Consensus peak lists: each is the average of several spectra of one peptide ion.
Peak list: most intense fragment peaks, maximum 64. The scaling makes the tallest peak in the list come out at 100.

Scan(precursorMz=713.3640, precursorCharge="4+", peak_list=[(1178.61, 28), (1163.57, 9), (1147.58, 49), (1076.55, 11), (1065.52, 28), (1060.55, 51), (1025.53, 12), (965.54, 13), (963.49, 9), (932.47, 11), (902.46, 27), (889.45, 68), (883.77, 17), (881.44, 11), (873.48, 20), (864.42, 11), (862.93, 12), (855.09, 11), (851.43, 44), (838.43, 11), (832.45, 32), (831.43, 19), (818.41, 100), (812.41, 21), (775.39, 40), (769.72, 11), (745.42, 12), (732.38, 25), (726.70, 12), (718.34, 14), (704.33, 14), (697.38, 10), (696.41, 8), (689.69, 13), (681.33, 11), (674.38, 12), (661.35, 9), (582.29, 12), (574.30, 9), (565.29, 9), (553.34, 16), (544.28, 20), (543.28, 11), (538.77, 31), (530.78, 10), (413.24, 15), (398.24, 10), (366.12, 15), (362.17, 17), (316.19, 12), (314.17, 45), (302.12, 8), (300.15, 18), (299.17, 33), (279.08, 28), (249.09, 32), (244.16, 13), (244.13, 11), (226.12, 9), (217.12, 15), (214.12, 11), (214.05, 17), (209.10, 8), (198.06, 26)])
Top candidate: ALNVEEQSVQETEQEERVRPVQPR
Assignment confidence: 90%
Close rivals: none
Chemical formula: C118H196N38O44; Residues the ladder does not order: A1-L2, S8-E13, Q14-R24
Peak annotations:
  299.17 b3
  398.24 b4
  689.69 y17+++
  697.38 y11++
  732.38 y18+++
  775.39 y19+++
  818.41 y20+++
  851.43 y21+++
  889.45 y22+++
  932.47 y15-NH3++
  1025.53 y17-NH3++

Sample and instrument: The sample material stems from Escherichia coli. Precursors were fragmented using HCD.